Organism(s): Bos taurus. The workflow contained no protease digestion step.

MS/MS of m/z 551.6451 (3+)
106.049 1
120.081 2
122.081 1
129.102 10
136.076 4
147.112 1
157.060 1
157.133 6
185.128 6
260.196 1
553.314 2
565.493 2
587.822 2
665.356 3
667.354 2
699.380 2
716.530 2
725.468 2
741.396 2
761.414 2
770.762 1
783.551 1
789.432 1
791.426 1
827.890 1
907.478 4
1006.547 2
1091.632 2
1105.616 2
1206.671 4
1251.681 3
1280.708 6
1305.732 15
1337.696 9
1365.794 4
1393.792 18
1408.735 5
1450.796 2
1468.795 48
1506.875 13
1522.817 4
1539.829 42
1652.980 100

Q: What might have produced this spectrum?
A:
1. IAYSIVVHHKIEML - almost certain

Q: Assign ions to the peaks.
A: 136.076 immonium Y | 157.133 a2 | 185.128 b2 | 553.314 y9^2+ | 761.414 b13^2+ | 907.478 y7 | 1006.547 y8 | 1105.616 y9 | 1305.732 y11 | 1450.796 y12-H2O | 1468.795 y12 | 1522.817 y13-NH3 | 1539.829 y13

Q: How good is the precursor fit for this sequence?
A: m/z (calc) = 551.6446; error = +0.9 ppm.